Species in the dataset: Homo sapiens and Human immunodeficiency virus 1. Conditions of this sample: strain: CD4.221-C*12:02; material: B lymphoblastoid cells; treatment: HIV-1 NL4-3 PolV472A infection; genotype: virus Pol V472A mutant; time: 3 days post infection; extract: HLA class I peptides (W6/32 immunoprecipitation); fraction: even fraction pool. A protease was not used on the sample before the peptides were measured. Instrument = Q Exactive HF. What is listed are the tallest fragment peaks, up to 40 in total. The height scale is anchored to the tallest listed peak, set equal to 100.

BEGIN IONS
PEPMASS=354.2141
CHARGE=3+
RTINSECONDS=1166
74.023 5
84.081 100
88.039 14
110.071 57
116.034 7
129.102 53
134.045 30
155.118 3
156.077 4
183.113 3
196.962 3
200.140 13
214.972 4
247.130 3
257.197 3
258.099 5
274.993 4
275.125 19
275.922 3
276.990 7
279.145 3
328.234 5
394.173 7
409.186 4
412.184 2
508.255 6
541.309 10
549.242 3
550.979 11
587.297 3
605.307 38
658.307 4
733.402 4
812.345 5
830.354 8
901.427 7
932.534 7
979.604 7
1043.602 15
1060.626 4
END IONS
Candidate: KAKKPVRSM(+15.99) (prob. 0.99)
Modifications: oxidation on M9
Precursor error: -1.7 ppm
Share of listed intensity explained: 40%
Backbone bonds with an ion: 6 of 8
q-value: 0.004
Protein match: Signal recognition particle receptor subunit alpha (SRPRA, P08240)
Organism: Homo sapiens
Neutral mass: 1059.620 Da
Order not fixed by the main ion series: R7-M9
Assigned peaks: y3 = 409.186; y4 = 508.255; y5 = 605.307; y6 = 733.402; y8 = 932.534; b2 = 200.140; b3 = 328.234; y5-CH4SO = 541.309; y5-H2O = 587.297; b2-NH3 = 183.113; precursor = 1060.626; imm. K-NH3 = 84.081